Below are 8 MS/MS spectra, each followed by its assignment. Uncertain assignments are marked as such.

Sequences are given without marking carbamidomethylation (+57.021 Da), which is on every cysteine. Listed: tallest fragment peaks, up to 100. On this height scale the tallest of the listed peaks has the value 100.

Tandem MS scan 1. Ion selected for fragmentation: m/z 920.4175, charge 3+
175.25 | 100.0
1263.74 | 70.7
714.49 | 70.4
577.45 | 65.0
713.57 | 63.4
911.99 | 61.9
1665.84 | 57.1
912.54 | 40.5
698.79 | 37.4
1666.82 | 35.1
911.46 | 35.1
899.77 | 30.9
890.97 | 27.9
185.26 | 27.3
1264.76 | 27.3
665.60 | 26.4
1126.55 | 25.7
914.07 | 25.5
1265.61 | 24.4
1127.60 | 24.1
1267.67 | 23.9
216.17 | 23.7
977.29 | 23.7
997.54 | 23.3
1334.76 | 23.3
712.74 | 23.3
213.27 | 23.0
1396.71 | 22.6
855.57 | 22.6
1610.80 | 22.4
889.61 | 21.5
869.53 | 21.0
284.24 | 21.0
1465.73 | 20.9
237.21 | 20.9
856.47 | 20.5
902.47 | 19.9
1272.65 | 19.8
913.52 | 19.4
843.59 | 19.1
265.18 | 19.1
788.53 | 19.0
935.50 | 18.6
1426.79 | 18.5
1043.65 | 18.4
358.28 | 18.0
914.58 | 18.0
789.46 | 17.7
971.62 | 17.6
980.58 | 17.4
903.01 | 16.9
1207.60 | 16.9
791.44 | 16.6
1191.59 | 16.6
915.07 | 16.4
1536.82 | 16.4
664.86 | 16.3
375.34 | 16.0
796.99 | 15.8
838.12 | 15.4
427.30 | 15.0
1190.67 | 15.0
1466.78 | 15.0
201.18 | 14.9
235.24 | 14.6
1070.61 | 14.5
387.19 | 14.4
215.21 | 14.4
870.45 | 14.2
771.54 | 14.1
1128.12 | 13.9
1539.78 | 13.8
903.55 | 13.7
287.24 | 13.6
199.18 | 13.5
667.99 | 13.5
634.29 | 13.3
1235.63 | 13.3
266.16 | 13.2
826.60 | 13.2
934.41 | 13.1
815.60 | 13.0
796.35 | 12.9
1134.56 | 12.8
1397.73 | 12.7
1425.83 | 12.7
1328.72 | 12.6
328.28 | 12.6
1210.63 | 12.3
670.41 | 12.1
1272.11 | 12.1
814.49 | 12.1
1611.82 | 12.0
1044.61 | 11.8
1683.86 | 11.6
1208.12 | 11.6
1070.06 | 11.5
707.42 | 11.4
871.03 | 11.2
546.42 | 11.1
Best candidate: SQECDWEEISVKGPNGESSVIHDR isolated at M+1, 0.99
Elemental formula: C114H176N34O44S
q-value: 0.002
Explained peaks:
175.25 y1
199.18 b2-NH3
216.17 b2
328.28 b3-NH3
427.30 y3
634.29 y12++
698.79 y13++
791.44 y15++
912.54 y17++
935.50 b7
977.29 y18++
1070.06 y19++
1207.60 y21++
1210.63 y11
1267.67 y12
1272.11 y22++

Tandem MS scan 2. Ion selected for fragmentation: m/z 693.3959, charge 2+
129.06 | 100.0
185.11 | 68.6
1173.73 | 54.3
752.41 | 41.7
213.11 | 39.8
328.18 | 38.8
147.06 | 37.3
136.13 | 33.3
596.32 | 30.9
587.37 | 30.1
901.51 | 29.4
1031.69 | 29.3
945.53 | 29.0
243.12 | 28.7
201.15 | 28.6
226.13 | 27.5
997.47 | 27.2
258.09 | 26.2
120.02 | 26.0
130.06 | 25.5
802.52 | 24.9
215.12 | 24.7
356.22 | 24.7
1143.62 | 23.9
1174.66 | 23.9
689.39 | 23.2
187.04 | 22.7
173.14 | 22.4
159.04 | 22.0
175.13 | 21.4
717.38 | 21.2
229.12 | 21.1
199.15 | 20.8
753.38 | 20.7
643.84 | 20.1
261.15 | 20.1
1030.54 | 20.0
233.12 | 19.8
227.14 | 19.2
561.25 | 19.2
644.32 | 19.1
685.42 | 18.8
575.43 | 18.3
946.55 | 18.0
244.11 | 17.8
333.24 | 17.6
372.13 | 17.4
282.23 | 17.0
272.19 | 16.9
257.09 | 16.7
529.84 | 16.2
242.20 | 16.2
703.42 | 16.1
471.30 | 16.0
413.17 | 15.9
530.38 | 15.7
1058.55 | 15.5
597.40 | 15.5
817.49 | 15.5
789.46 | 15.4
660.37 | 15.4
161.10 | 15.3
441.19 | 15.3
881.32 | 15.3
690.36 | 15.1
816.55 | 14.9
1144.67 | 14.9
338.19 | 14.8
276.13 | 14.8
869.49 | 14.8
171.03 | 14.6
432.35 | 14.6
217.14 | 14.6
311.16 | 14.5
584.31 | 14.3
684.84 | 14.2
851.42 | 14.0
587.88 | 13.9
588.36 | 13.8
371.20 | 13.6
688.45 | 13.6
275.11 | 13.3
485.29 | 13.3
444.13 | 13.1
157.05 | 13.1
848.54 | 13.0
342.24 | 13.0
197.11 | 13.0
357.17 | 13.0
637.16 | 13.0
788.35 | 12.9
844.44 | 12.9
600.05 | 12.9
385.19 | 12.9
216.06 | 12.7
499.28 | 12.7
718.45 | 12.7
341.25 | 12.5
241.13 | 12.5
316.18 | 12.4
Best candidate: none found

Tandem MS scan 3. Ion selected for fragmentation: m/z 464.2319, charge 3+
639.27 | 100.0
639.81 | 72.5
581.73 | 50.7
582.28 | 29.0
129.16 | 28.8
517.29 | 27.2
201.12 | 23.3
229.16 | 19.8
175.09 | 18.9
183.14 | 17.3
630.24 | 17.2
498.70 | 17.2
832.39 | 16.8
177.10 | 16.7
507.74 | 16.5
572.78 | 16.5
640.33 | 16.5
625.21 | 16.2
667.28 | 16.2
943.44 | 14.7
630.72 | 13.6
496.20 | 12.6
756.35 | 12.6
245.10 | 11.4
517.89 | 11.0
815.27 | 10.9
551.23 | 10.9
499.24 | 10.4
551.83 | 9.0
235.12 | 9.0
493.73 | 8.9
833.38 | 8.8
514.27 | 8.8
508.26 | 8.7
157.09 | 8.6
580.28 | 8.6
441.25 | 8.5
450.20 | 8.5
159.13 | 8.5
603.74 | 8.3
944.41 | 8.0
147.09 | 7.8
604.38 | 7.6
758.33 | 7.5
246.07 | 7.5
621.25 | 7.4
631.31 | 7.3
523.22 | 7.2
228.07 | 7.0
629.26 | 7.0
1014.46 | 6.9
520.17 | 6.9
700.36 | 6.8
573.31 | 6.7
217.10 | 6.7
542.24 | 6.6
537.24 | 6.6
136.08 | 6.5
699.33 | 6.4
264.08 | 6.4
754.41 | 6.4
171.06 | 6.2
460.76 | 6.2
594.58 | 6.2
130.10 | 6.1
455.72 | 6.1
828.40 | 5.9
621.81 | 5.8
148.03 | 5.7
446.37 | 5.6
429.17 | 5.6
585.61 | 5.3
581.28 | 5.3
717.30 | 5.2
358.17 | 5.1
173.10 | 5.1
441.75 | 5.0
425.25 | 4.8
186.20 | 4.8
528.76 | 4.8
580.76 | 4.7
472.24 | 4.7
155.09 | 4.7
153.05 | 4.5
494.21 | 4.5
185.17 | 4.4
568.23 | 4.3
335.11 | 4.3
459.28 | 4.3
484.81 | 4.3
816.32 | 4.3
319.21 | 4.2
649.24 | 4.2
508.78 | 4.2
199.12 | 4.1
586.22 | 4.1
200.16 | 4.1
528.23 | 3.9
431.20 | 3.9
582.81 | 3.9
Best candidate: LNFTGPGDPDSIR isolated at M+2, 0.20; or LN[+0.9840]FTGPGDPDSIR isolated at M+1, 0.05; or another sequence or form, 0.75
Explained peaks (first sequence):
157.09 y1-H2O
175.09 y1
228.07 b2
441.25 b9-H2O++
450.20 b9++
472.24 y4-H2O
498.70 b10-H2O++ or y10-H2O++
507.74 y10++ or b10++
551.23 b11++
581.73 y11++
630.24 b6

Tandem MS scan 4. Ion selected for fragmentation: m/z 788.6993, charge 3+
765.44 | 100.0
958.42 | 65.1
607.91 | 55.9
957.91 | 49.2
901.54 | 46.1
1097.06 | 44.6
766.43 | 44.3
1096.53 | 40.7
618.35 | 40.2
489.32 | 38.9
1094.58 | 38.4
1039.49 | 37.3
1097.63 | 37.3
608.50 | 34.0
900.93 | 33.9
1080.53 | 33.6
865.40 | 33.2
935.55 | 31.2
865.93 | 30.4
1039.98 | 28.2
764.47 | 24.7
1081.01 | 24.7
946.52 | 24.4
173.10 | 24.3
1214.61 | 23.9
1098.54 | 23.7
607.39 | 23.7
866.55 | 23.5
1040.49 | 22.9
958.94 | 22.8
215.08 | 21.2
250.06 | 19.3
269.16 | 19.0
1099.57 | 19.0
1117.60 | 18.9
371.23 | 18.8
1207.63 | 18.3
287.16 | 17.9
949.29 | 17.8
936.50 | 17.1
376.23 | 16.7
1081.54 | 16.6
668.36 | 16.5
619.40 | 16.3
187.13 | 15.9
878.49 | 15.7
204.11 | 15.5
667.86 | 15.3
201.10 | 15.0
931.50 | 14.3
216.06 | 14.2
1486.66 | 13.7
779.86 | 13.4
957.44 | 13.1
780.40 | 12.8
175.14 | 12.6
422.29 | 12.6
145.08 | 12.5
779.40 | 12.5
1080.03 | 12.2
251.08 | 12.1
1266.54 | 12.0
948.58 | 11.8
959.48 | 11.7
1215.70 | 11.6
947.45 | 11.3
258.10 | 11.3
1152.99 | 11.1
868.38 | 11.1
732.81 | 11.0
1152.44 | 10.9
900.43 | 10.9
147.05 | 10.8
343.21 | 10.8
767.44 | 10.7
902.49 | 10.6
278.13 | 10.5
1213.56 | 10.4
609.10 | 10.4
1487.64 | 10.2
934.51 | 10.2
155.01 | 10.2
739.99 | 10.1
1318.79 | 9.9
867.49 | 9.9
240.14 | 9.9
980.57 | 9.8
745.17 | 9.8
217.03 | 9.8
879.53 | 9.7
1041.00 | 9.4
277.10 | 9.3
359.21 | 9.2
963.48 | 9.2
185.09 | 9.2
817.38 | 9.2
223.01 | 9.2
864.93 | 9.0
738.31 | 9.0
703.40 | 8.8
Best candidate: ATNYNAGDRSTDYGIFQ[+0.9840]INSR, 0.99
Elemental formula: C100H150N30O37
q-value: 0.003
Explained peaks:
173.10 b2
175.14 y1
269.16 b3-H2O
287.16 b3
359.21 y3-NH3
376.23 y3
489.32 y4
607.39 y10++
618.35 y5
619.40 y5 13C
765.44 y6
766.43 y6 13C
779.40 y13++ or a8
865.40 y15++
878.49 y7
879.53 y7 13C
900.93 y16++
935.55 y8
936.50 y8 13C
958.42 y17++
963.48 b9
1039.49 y18++
1096.53 y19++
1213.56 y10
1266.54 b12
1486.66 b14
1487.64 b14 13C

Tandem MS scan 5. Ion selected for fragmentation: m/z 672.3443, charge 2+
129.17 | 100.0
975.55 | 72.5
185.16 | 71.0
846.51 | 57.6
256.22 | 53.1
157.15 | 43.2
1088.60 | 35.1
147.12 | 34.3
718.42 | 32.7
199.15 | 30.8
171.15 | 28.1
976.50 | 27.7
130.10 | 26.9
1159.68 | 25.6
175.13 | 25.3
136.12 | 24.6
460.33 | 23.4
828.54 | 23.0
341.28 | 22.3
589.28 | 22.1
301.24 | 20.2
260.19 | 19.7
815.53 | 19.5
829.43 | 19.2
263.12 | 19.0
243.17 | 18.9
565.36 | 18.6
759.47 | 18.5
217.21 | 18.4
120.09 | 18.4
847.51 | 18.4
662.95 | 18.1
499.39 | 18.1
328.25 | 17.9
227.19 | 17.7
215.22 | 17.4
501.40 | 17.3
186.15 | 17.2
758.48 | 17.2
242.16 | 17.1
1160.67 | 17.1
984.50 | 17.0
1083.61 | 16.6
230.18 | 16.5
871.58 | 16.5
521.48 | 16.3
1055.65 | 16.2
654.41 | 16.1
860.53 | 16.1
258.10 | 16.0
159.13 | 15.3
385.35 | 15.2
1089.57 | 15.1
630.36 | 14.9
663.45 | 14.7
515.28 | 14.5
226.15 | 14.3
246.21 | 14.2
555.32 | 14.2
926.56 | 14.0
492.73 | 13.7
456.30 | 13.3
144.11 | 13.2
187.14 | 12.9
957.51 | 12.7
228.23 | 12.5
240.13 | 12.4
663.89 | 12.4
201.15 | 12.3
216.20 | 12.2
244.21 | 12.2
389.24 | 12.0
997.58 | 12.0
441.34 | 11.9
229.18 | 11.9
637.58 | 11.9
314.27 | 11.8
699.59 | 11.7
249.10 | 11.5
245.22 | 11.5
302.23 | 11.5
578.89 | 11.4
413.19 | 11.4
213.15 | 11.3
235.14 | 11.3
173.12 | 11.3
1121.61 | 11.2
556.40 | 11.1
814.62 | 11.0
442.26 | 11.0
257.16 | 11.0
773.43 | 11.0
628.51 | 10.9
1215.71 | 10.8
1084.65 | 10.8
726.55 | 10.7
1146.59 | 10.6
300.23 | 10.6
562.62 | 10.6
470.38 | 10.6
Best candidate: LAALEQEEAE[+14.0157]AR, 0.90
Elemental formula: C56H94N16O22
Explained peaks:
157.15 a2 or y1-H2O
175.13 y1
185.16 b2
246.21 y2
256.22 b3
341.28 a4
389.24 y3
460.33 y4
470.38 a5
589.28 y5
663.45 prec-H2O++
718.42 y6
846.51 y7
847.51 y7 13C
957.51 y8-H2O
975.55 y8
976.50 y8 13C
1088.60 y9
1089.57 y9 13C
1159.68 y10
1160.67 y10 13C

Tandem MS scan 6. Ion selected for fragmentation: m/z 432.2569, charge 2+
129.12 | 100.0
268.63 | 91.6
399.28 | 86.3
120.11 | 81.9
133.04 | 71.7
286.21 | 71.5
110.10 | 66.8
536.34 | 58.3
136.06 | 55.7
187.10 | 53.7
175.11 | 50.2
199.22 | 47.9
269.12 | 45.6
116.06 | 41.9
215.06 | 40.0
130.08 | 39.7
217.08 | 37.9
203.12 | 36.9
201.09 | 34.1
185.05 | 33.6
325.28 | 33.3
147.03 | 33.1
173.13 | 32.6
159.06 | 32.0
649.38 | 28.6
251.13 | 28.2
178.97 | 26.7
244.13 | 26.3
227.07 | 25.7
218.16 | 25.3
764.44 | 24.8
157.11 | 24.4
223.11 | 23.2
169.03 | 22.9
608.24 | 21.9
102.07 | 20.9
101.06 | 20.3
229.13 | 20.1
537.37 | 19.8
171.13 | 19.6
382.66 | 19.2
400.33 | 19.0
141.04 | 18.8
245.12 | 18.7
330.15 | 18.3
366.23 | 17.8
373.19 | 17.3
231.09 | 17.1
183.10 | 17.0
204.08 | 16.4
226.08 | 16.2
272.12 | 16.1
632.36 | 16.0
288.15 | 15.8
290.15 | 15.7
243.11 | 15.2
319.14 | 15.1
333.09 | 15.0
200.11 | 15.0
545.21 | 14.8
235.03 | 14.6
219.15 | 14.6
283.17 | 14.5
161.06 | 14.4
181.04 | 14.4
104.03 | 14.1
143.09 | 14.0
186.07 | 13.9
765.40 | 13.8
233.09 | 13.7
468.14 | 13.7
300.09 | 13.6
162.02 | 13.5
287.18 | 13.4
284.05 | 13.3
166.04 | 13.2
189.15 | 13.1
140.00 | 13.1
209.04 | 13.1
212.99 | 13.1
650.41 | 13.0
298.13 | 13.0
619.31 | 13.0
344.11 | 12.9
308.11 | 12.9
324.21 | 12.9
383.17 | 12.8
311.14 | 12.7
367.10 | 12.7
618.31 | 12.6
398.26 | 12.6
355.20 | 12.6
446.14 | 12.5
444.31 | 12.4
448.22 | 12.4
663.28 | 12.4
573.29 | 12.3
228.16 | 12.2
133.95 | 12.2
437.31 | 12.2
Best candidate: VDLHLPR[+14.0157], 0.85; or another sequence or form, 0.15
Elemental formula: C39H66N12O10
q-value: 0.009
Explained peaks:
110.10 Imm-H
171.13 y1-H2O
187.10 a2
189.15 y1
215.06 b2
268.63 y4++
286.21 y2
325.28 y5++
399.28 y3
400.33 y3 13C
536.34 y4
537.37 y4 13C
649.38 y5
650.41 y5 13C
764.44 y6
765.40 y6 13C

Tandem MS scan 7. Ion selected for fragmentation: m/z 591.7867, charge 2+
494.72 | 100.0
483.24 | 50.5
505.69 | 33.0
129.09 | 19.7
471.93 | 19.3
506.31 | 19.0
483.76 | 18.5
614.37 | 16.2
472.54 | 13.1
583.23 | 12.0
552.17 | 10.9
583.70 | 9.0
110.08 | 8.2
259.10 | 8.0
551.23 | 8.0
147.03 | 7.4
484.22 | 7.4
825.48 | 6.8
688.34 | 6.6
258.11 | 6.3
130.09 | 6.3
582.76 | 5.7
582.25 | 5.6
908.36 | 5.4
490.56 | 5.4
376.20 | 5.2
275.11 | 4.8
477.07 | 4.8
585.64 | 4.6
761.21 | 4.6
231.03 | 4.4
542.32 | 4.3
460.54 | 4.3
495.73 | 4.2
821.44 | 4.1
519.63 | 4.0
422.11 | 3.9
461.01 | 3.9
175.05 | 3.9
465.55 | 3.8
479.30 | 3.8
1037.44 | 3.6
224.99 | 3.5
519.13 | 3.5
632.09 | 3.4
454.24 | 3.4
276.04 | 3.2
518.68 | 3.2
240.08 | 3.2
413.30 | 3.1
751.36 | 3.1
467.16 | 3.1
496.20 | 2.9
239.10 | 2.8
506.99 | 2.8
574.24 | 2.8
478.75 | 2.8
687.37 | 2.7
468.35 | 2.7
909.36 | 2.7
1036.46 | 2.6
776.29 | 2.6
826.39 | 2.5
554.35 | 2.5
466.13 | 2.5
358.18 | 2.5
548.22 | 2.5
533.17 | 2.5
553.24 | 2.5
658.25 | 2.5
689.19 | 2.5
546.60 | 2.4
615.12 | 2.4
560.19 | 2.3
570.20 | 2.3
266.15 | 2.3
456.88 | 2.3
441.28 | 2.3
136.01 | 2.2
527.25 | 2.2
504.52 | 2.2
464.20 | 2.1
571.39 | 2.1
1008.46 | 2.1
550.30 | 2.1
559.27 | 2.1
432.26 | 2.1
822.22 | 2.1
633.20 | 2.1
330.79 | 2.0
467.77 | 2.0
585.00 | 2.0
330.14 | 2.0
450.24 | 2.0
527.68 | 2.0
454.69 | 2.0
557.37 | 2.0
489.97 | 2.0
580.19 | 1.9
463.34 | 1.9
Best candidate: SGNVHHQ[+0.9840]FQK, 0.95
Elemental formula: C51H75N17O16
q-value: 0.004
Explained peaks:
110.08 Imm-H
129.09 y1-H2O
147.03 y1
231.03 a3
258.11 y2-NH3
259.10 b3
275.11 y2
330.14 a4
358.18 b4
551.23 y4
583.70 prec-NH3++
614.37 b6-H2O
688.34 y5
689.19 y5 13C
761.21 b7
908.36 b8
909.36 b8 13C
1036.46 b9

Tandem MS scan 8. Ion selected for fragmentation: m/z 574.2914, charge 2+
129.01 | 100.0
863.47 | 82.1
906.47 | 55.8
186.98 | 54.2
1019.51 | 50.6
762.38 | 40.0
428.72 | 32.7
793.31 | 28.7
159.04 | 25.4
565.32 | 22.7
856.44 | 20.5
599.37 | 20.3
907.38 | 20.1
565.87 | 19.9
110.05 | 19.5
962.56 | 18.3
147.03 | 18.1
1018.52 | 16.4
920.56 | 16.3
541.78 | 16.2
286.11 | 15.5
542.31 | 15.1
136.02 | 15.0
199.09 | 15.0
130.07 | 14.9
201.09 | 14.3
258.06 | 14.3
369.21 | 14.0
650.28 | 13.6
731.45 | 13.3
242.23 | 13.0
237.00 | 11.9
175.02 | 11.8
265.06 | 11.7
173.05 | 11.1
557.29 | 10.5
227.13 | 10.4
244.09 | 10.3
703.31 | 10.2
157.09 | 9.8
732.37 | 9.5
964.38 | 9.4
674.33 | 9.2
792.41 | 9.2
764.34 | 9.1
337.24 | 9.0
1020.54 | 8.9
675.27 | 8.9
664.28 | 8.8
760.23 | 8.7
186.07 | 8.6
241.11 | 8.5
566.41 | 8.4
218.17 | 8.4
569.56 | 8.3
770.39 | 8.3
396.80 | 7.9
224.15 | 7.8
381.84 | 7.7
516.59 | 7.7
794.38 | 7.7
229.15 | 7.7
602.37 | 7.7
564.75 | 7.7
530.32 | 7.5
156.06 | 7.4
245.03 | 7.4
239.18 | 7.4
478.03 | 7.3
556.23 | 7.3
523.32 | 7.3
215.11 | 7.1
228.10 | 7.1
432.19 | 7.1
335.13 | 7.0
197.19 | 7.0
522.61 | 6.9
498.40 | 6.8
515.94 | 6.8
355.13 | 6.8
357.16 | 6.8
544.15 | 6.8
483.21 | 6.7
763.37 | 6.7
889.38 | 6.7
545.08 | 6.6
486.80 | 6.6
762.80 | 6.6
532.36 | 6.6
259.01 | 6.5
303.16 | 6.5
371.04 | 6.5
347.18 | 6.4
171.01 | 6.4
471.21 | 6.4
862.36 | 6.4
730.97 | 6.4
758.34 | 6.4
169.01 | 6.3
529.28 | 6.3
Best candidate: KLLE[+14.0157]GEECR, 0.55; or KLLEGEE[+14.0157]CR, 0.25; or KLLEGE[+14.0157]ECR, 0.05
Explained peaks (first sequence):
157.09 y1-H2O
175.02 y1
224.15 b2-H2O
242.23 b2
335.13 y2
337.24 b3-H2O
498.40 b4
565.32 prec-H2O++
650.28 y5
793.31 y6
794.38 y6 13C
889.38 y7-NH3
906.47 y7
907.38 y7 13C
1019.51 y8
1020.54 y8 13C

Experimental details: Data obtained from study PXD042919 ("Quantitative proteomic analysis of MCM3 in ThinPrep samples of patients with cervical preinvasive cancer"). Sample origin: Homo sapiens. Proteolysis: trypsin. The fragment scans are low resolution (about ±0.5 m/z).